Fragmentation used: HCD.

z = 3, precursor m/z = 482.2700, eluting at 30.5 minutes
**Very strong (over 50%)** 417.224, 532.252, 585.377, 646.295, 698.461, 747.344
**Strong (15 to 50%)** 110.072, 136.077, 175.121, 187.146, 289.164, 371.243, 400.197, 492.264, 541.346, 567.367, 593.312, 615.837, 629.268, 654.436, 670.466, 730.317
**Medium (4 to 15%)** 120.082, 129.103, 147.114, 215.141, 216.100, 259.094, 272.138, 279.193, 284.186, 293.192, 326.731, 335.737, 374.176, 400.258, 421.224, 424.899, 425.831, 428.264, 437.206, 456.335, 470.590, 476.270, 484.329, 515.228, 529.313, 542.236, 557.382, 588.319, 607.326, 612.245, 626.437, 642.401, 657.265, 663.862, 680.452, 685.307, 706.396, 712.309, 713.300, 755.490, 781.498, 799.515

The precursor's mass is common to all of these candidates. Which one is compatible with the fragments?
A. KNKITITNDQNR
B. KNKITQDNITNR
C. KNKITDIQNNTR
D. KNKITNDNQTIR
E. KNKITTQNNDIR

(A)
Matched b and y ions by option: 14 for A, 6 for B, 5 for C, 5 for D and 5 for E.

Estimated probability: 0.99
Annotation: 175.121 is y(1) | 187.146 is int(IT-CO) | 215.141 is int(IT) | 216.100 is int(TN) | 272.138 is y(2)-NH3 | 284.186 is b(5)-H2O 2+ | 289.164 is y(2) | 293.192 is b(5) 2+ | 371.243 is b(3) | 374.176 is y(6) 2+ | 400.197 is y(3)-NH3 | 400.258 is b(7) 2+ | 417.224 is y(3) | 456.335 is a(4) | 476.270 is precursor-H2O 3+ | 484.329 is b(4) | 515.228 is y(4)-NH3 | 532.252 is y(4) | 557.382 is a(5) | 567.367 is b(5)-H2O | 585.377 is b(5) | 629.268 is y(5)-NH3 | 646.295 is y(5) | 670.466 is a(6) | 680.452 is b(6)-H2O | 698.461 is b(6) | 730.317 is y(6)-NH3 | 747.344 is y(6) | 781.498 is b(7)-H2O | 799.515 is b(7)